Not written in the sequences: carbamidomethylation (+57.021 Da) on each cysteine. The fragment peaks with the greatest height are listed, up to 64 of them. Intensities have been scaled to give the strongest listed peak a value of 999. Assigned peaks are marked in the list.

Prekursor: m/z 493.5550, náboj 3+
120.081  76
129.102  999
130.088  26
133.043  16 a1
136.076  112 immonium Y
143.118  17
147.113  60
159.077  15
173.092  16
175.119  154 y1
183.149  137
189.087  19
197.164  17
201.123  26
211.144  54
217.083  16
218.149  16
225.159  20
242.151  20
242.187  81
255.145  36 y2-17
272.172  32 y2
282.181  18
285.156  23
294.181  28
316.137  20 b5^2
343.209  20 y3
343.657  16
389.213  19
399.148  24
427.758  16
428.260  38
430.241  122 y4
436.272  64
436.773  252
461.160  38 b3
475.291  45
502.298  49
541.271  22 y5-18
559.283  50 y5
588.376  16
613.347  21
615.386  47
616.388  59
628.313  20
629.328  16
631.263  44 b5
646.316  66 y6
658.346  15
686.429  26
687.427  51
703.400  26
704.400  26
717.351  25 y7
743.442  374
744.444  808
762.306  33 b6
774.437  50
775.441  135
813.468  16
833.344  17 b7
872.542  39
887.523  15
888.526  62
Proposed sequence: CYHIGMASESAPR
Match confidence: secure, 99%
Other candidates: none
Modifications: only the fixed ones | Molecular formula: C61H95N19O20S2 | Precursor mass error: -0.7 ppm | Explained intensity: 17% | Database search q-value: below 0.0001 | Protein match: B30.2/SPRY domain-containing protein (si:ch211-14a17.10, A0A8P4GA14)
Likely co-fragmented peptide: LKGALLVDR/2 at m/z 492.81, with b2 242.19, y3 389.21, y4 502.30, y5 615.39, y7 743.44

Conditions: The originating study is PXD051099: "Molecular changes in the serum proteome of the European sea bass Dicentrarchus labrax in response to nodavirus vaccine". Sample from Dicentrarchus labrax. The sample: material: blood serum. Protease used: trypsin. Analysis was carried out on Orbitrap Exploris 480.